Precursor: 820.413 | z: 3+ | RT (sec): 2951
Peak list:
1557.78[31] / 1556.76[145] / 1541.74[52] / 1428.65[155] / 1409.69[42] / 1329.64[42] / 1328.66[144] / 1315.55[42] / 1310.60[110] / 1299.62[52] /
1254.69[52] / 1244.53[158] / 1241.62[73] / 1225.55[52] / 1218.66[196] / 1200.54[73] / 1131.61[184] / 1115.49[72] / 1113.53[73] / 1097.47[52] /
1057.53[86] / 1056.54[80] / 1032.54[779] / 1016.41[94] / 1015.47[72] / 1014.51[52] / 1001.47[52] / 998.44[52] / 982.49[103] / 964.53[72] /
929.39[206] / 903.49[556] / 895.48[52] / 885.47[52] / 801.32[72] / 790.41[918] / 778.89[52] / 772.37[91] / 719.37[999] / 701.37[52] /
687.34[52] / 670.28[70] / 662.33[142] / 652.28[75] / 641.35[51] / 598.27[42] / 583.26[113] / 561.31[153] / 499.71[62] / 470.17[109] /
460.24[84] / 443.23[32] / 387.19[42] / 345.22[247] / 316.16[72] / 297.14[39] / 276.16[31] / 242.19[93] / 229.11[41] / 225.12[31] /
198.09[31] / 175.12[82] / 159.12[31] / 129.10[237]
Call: ALKPPC[Carbamidomethyl]DLSMQSVEIAGTTDGIR
P(correct): 99%
Lower-ranked matches: none found
Chemical formula: C103H175N29O36S2; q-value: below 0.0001; Observed mass: 2458.217 Da; Order not shown by the fragments: A1-L8, G17-T18, G21-I22
Labelled peaks:
* 175.12 = y1 +R
* 345.22 = y3 +GI
* 460.24 = y4 +D
* 561.31 = y5 +T
* 719.37 = y7 +GT
* 790.41 = y8 +A
* 903.49 = y9 +I
* 1032.54 = y10 +E
* 1131.61 = y11 +V
* 895.48 = b8
* 982.49 = b9 +S
* 1113.53 = b10 +M
* 1241.62 = b11 +Q
* 1556.76 = b14 +SVE
* 778.89 = b14++
* 387.19 = y8-NH3++
* 885.47 = y9-H2O
* 1014.51 = y10-H2O
* 1328.66 = y13-H2O
* 1310.60 = b12-H2O
* 1409.69 = b13-H2O
* 242.19 = internal LK
* 470.17 = internal PPC[Carbamidomethyl]D
* 583.26 = internal PPC[Carbamidomethyl]DL

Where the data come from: Digestion enzyme: trypsin.